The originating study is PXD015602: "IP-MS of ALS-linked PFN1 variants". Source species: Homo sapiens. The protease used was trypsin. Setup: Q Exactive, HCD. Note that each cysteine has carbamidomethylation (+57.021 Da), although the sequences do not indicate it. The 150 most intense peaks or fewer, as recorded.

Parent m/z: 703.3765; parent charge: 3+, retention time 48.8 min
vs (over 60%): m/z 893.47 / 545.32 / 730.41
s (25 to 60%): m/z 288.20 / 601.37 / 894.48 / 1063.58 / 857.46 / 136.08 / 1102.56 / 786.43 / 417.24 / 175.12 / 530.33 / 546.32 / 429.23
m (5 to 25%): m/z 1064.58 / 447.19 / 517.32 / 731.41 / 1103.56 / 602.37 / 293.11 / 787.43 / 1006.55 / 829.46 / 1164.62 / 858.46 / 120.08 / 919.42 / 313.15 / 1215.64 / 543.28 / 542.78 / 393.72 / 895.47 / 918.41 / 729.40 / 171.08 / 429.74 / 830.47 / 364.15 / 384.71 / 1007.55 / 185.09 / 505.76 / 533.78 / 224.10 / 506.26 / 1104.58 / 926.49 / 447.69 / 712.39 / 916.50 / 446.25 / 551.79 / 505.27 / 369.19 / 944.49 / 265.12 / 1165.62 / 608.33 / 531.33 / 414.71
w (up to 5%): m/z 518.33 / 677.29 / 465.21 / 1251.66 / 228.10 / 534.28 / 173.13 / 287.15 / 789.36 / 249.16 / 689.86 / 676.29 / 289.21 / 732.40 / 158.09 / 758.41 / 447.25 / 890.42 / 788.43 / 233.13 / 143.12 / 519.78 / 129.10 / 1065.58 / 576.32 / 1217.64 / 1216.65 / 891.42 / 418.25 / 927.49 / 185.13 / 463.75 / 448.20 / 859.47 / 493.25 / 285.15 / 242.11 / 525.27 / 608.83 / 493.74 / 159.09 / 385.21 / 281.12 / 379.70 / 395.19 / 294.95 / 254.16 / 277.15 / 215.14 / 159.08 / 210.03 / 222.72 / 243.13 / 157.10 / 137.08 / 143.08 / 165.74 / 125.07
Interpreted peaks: 175.12: y1, 288.20: y2, 417.24: y3, 530.33: y4, 601.37: y5, 730.41: y6, 893.47: y7, 1006.55: y8, 1063.58: y9, 1164.62: y10, 1251.66: y11, 446.25: b4, 545.32: b5, 729.40: b7, 786.43: b8, 393.72: b8^2, 857.46: b9, 429.23: b9^2, 944.49: b10, 1102.56: b12, 551.79: b12^2, 1215.64: b13, 608.33: b13^2, 689.86: b14^2, 158.09: y1-NH3, 712.39: y6-H2O, 287.15: b2-NH3, 384.71: b8-H2O^2, 926.49: b10-H2O, 463.75: b10-H2O^2, 542.78: b12-H2O^2, 517.32: a5, 829.46: a9, 916.50: a10, 143.08: int AA, 157.10: int PS-CO, 159.08: int AS, 185.09: int PS, 185.13: int AL, 215.14: int LE-CO, 224.10: int PSG-H2O, 242.11: int PSG, 243.13: int LE, 249.16: int IY-CO, 265.12: int YE-CO, 277.15: int IY, 293.11: int YE, 313.15: int PSGA, 364.15: int YEA, 120.08: imm F, 136.08: imm Y, 137.08: imm Y M+1, 289.21: y2 M+1, 385.21: b8-H2O^2 M+1, 418.25: y3 M+1, 429.74: b9^2 M+1, 518.33: a5 M+1, 531.33: y4 M+1, 543.28: b12-H2O^2 M+1, 546.32: b5 M+1, 602.37: y5 M+1, 608.83: b13^2 M+1, 731.41: y6 M+1, 787.43: b8 M+1, 788.43: b8 M+2, 830.47: a9 M+1, 858.46: b9 M+1, 859.47: b9 M+2, 894.48: y7 M+1, 927.49: b10-H2O M+1, 1007.55: y8 M+1, 1064.58: y9 M+1, 1065.58: y9 M+2, 1165.62: y10 M+1, 1216.65: b13 M+1, 1217.64: b13 M+2
Top candidate: FRAAVPSGASTGIYEALELR
Confidence: near certain
Next best: none
Chemical formula: C94H150N26O29
Explained intensity: 82%